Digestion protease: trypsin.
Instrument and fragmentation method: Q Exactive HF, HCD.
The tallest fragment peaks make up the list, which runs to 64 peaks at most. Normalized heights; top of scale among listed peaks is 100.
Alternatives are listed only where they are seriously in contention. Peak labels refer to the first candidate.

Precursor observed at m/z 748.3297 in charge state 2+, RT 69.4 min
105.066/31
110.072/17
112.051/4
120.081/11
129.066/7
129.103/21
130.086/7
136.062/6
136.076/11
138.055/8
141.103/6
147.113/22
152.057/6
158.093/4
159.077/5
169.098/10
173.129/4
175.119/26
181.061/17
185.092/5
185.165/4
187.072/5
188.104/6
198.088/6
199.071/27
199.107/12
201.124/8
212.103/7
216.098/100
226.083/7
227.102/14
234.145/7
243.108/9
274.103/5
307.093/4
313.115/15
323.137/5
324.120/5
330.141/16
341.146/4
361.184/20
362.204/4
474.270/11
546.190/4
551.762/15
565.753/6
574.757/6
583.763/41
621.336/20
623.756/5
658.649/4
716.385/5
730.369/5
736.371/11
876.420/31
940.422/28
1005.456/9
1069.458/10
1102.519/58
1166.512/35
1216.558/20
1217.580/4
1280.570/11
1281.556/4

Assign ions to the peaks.
175.12 [y_1+], 361.18 [y_3+], 474.27 [y_4+], 621.34 [y_5+], 736.37 [y_6+], 940.42 [y_8+], 1069.46 [y_9+], 1166.51 [y_10+], 583.76 [y_10++], 1280.57 [y_11+], 216.10 [b_2+], 330.14 [b_3+], 158.09 [y_1-NH3+], 876.42 [y_8-CH4SO+], 1102.52 [y_10-CH4SO+], 551.76 [y_10-CH4SO++], 574.76 [y_10-H2O++], 1216.56 [y_11-CH4SO+], 198.09 [b_2-H2O+], 199.07 [b_2-NH3+], 313.12 [b_3-NH3+], 188.10 [a_2+], 159.08 [internal EG-CO], 187.07 [internal EG], 199.11 [internal PE-CO], 212.10 [internal NP], 227.10 [internal PE], 243.11 [internal QN], 323.14 [internal NPE-H2O], 341.15 [internal NPE], 546.19 [internal PEGM(+15.99)D], 120.08 [Imm-F]

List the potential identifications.
SQNPEGM(+15.99)DFLGER
How sure: confident

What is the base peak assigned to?
Peak m/z 216.098 -> b_2+: the first 2 residues (SQ), charge 1+.

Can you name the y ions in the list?
y1, y3, y4, y5, y6, y8, y9, y10 and y11.

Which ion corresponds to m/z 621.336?
Assignment for m/z 621.336: y_5+, i.e. the last 5 residues (FLGER), charge 1+.

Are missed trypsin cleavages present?
The peptide contains none.